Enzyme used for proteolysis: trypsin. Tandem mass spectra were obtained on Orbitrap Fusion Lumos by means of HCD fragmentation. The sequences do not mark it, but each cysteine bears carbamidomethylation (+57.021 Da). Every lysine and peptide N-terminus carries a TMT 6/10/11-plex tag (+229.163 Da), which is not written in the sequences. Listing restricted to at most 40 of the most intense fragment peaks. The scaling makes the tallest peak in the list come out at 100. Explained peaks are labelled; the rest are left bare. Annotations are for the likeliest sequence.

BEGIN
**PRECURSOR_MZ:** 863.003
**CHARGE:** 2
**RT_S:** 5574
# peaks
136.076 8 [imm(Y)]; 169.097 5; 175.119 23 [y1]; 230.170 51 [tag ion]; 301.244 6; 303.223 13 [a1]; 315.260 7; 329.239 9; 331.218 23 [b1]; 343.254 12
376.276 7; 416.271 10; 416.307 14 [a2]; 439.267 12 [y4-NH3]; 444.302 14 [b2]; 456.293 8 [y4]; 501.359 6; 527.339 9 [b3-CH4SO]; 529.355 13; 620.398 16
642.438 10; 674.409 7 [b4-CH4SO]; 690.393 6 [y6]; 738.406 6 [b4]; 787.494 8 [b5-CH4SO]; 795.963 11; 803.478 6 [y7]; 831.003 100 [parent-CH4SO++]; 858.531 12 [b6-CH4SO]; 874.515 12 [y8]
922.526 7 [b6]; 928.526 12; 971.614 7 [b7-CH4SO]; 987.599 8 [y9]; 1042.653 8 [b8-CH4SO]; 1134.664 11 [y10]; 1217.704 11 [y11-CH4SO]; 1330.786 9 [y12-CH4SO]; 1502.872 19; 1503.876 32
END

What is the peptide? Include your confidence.
TLM(+15.99)FLAIAYPALR [firm]

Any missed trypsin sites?
None were missed.

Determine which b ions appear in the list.
b1, b2, b4 and b6.

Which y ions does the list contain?
y1, y4, y6, y7, y8, y9 and y10.

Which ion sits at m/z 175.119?
You are looking at y1 at m/z 175.119, which corresponds to the last residue (R), charge 1+.